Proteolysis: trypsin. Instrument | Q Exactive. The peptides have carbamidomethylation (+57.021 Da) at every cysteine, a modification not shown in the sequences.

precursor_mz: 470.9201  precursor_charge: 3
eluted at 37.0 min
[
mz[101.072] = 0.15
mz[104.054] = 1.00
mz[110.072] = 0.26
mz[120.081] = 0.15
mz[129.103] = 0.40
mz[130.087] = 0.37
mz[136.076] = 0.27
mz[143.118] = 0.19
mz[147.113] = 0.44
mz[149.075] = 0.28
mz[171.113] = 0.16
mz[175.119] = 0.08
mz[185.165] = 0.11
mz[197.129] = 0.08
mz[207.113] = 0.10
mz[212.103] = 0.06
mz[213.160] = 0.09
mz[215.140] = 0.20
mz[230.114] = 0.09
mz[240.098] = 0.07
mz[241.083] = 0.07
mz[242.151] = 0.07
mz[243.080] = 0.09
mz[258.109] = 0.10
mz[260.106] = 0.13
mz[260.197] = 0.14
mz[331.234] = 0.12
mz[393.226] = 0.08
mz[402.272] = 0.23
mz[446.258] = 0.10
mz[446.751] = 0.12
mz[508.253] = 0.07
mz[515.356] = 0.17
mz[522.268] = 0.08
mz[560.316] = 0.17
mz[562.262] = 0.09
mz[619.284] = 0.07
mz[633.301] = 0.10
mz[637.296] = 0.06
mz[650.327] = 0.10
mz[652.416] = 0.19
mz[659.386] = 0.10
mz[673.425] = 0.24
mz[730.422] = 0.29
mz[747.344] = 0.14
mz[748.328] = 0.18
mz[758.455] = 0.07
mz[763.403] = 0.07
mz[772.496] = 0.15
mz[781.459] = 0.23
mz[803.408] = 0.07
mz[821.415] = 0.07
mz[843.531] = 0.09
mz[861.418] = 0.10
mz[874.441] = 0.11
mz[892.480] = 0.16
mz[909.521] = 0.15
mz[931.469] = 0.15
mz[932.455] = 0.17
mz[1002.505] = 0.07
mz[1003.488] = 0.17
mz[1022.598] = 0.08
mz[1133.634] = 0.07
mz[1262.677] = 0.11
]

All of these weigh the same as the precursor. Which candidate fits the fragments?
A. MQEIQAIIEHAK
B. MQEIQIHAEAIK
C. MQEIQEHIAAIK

C, which is MQEIQEHIAAIK. b and y ions matched in the spectrum: 5 for A, 7 for B and 10 for C.

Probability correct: 0.99
Fragment assignments: 101.07 [imm. Q], 104.05 [imm. M], 110.07 [imm. H], 129.10 [y1-H2O], 130.09 [y1-NH3], 147.11 [y1], 230.11 [internal QE-CO], 240.10 [internal QE-H2O], 242.15 [internal IQ], 243.08 [b2-NH3], 258.11 [internal QE], 260.11 [b2], 260.20 [y2], 331.23 [y3], 393.23 [internal HIAA], 402.27 [y4], 446.26 [y8-H2O^2+], 446.75 [y8-NH3^2+], 508.25 [internal IQEH], 515.36 [y5], 652.42 [y6], 781.46 [y7], 909.52 [y8], 1022.60 [y9], 1133.63 [y10-H2O], 1262.68 [y11-NH3]